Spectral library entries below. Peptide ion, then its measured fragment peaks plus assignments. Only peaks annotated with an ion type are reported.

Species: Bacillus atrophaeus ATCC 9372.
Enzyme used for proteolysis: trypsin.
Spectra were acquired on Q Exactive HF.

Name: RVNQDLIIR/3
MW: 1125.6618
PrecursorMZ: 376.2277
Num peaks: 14
84.045 20 imm Q-NH3
86.097 100 imm L/I
120.081 10 b2-NH3^2
175.118 28 y1
177.102 5 b3-NH3^2
271.175 5 y2-NH3
288.202 28 y2
370.218 7 b3
401.287 38 y3
498.278 5 b4
514.368 12 y4
596.273 5 b5-NH3
613.305 19 b5
629.393 5 y5
Match probability: 99%

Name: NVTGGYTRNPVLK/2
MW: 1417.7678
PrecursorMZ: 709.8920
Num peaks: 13
129.102 22 y1-H2O
130.086 27 y1-NH3
147.112 28 y1
186.123 100 a2
214.119 44 b2
260.197 40 y2
315.169 26 b3
530.756 28 b10^2
603.338 50 y11^2
963.470 23 b9
1104.609 31 y10
1159.588 26 b11
1205.654 77 y11
Match probability: 99%

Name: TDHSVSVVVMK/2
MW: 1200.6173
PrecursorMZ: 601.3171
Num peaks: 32
84.081 48 imm K-NH3
104.053 31 imm M
110.071 97 imm H
129.102 98 y1-H2O
130.086 43 y1-NH3
147.113 100 y1
225.098 14 HS internal
253.094 9 DH internal
260.142 8 y2-H2O
278.153 62 y2
336.130 13 b3-H2O
354.140 28 b3
377.221 29 y3
385.243 9 VSVV internal
441.172 12 b4
476.288 10 y4
484.270 21 y9-H2O^2
493.279 64 y9^2
522.232 12 b5-H2O
540.241 11 b5
542.279 9 y10-NH3^2
550.794 12 y10^2
592.309 26 precursor-H2O^2
627.272 9 b6
662.385 13 y6
726.342 23 b7
761.455 21 y7
807.394 16 b8-H2O
825.409 38 b8
848.492 43 y8
906.463 11 b9-H2O
924.474 18 b9
Match probability: 99%

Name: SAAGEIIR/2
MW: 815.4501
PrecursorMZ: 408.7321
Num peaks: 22
60.045 13 a1
84.045 2 imm E-H2O
86.097 14 imm L/I
102.055 3 imm E
115.087 6 AA-CO internal
129.066 6 AG internal
131.081 100 a2
143.082 4 AA internal
159.076 65 b2
175.119 20 y1
187.071 2 GE internal
212.102 2 b3-H2O
230.112 6 b3
258.108 5 AGE internal
271.174 4 y2-NH3
288.202 5 y2
300.154 2 GEI internal
401.287 15 y3
530.330 7 y4
569.338 2 y5-H2O
587.352 32 y5
658.388 39 y6
Match probability: 99%